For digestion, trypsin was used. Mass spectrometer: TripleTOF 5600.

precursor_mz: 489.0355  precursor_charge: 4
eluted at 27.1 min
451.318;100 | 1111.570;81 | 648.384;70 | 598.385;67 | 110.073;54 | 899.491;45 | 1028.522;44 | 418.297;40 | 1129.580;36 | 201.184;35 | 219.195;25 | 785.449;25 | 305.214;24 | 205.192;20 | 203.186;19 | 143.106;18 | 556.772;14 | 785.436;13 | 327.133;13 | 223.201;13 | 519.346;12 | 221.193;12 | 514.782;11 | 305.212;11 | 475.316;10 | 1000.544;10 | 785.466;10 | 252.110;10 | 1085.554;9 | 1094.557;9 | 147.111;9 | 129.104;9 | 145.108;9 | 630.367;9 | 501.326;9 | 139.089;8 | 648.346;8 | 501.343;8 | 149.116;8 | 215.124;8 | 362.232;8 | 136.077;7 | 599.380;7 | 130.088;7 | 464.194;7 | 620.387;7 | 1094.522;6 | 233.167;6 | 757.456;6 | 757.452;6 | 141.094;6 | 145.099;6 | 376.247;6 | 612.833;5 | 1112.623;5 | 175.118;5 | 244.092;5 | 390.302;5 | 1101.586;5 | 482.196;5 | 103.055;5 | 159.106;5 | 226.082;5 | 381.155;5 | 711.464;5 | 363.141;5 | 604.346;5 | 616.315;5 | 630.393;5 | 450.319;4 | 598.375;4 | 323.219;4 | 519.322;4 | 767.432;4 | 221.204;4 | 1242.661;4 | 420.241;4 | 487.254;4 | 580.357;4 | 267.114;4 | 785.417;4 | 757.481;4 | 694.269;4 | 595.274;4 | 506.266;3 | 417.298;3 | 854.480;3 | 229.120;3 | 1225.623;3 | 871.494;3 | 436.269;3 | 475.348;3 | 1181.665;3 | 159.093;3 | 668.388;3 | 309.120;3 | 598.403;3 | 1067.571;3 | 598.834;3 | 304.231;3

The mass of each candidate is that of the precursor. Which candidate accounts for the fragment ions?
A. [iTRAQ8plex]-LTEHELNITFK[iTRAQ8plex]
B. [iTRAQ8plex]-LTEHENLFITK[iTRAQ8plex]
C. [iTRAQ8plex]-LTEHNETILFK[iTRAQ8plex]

C; [iTRAQ8plex]-LTEHNETILFK[iTRAQ8plex]. For the b and y ions, the match counts are 6 for A, 6 for B and 11 for C.

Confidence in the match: 99%
Fragment annotation:
y1 +K[iTRAQ8plex]	451.32
y2 +F	598.39
y3 +L	711.46
b1 +[iTRAQ8plex]-L	418.30
b2 +T	519.35
b3 +E	648.38
b4 +H	785.45
b5 +N	899.49
b6 +E	1028.52
b7 +T	1129.58
b8 +I	1242.66
y6-NH3^2	519.32
b2-H2O	501.33
b3-H2O	630.37
b4-H2O	767.43
b6-NH3^2	506.27
b7-H2O	1111.57
b7-NH3^2	556.77
b8-NH3	1225.62
b8-H2O^2	612.83
a1	390.30
a3	620.39
a4	757.45
a5	871.49
a7	1101.59
internal NE-H2O	226.08
internal NE	244.09
internal HN	252.11
internal TEHN	482.20
immonium H	110.07
whole tag	305.21